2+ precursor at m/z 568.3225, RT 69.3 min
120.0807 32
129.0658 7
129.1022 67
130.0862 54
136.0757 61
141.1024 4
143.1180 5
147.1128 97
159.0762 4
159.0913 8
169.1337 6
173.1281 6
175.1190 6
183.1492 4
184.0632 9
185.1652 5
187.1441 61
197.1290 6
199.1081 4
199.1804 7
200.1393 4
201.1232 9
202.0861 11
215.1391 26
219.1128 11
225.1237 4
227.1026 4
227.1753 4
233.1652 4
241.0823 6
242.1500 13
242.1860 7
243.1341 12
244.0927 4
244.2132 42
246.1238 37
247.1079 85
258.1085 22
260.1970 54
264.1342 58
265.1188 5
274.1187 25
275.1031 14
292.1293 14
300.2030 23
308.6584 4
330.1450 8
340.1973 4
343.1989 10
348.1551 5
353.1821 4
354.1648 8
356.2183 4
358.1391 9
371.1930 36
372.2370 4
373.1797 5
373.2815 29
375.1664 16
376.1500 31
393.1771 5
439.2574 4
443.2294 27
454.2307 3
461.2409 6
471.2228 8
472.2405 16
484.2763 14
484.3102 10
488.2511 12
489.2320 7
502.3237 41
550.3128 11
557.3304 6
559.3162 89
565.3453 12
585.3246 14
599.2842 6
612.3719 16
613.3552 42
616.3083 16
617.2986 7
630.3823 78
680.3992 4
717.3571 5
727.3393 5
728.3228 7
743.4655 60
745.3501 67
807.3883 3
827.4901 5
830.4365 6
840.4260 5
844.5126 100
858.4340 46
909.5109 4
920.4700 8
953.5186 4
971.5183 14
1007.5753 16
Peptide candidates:
* QYTLQELLK [firm]
PTMs: none; Chemical formula: C52H86N12O16; Monoisotopic mass: 1134.6285 Da; Cleavages seen: 8 of 8; Source protein: RuvB-like helicase (EHI_040360, C4M2G5); Organism: Entamoeba histolytica; Residues the ladder does not order: none
Matched peaks: [(129.1022, "y1-H2O"), (130.0862, "y1-NH3"), (136.0757, "imm Y"), (147.1128, "y1"), (187.1441, "int TL-CO"), (197.1290, "int TL-H2O"), (199.1804, "int LL-CO"), (215.1391, "int TL"), (225.1237, "int EL-H2O"), (227.1753, "int LL"), (242.1500, "int LQ"), (242.1860, "y2-H2O"), (243.1341, "int EL"), (247.1079, "int YT-H2O"), (258.1085, "int QE"), (260.1970, "y2"), (264.1342, "a2"), (265.1188, "int YT"), (274.1187, "b2-H2O"), (275.1031, "b2-NH3"), (292.1293, "b2"), (343.1989, "int TLQ"), (353.1821, "int LQE-H2O"), (356.2183, "int ELL"), (371.1930, "int LQE"), (372.2370, "y6++"), (373.2815, "y3"), (375.1664, "b3-H2O"), (376.1500, "b3-NH3"), (393.1771, "b3"), (472.2405, "int TLQE"), (484.2763, "int LQEL"), (484.3102, "y4-H2O"), (488.2511, "b4-H2O"), (489.2320, "b4-NH3"), (502.3237, "y4"), (559.3162, "parent-H2O++"), (612.3719, "y5-H2O"), (613.3552, "y5-NH3"), (616.3083, "b5-H2O"), (617.2986, "b5-NH3"), (630.3823, "y5"), (743.4655, "y6"), (745.3501, "b6-H2O"), (827.4901, "y7-NH3"), (844.5126, "y7"), (858.4340, "b7-H2O"), (971.5183, "b8-H2O"), (1007.5753, "y8")]

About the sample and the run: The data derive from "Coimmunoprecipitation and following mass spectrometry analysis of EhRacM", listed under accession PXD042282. Sample source (organism): Entamoeba histolytica HM-1:IMSS. Recorded for this sample: strain: HM-1:IMSS; material: trophozoites; genotype: empty vector (pEhEx-HA mock); treatment: DSP crosslinking; medium: BIS medium; extract: anti-HA co-immunoprecipitation eluate. Enzyme: trypsin. Instrument of acquisition: Orbitrap Fusion Lumos.